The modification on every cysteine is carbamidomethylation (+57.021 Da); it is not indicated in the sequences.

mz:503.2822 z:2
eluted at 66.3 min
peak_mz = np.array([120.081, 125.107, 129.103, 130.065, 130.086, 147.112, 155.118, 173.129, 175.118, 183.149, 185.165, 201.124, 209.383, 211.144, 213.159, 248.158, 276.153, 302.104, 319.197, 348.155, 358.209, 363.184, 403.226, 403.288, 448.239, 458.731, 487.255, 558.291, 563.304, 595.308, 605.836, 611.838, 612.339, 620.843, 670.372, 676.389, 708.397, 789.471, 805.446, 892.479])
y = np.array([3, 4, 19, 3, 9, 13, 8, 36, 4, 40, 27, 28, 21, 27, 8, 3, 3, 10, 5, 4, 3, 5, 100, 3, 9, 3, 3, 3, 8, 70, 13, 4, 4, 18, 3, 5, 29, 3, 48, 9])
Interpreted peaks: 147.11 y1 +K, 248.16 y2 +T, 319.20 y3 +A, 448.24 y4 +E, 595.31 y5 +F, 708.40 y6 +I, 805.45 y7 +P, 403.23 y7++, 892.48 y8 +S, 201.12 b2 +LS, 129.10 y1-H2O, 130.09 y1-NH3, 173.13 a2, 183.15 int. PI-CO, 211.14 int. PI, 348.16 int. FEA, 487.26 int. PIFE, 558.29 int. PIFEA, 120.08 immonium F
Peptide matches:
  LSPIFEATK | 99%
Modifications: none
Molecular formula: C47H76N10O14
Calculated monoisotopic mass: 1004.5542 Da
Error: -4.4 ppm
Matched intensity: 74%
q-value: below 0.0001
Source protein: Probable phosphoketolase (BSQ49_05445, A0A3Q8CC37)
Neutral mass: 1004.550 Da

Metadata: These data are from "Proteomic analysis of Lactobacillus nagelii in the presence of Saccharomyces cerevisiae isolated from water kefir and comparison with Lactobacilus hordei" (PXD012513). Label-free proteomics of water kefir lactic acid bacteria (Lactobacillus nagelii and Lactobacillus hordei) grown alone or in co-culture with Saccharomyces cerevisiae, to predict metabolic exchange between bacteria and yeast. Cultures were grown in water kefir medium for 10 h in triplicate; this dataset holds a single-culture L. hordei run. Recorded for this sample: organism: Liquorilactobacillus hordei; strain: TMW 1.1822; material: whole culture cells; treatment: none (single culture); time: 10 hour; medium: water kefir medium. Protein digestion was performed with trypsin. Acquisition details: instrument Q Exactive HF, fragmentation HCD.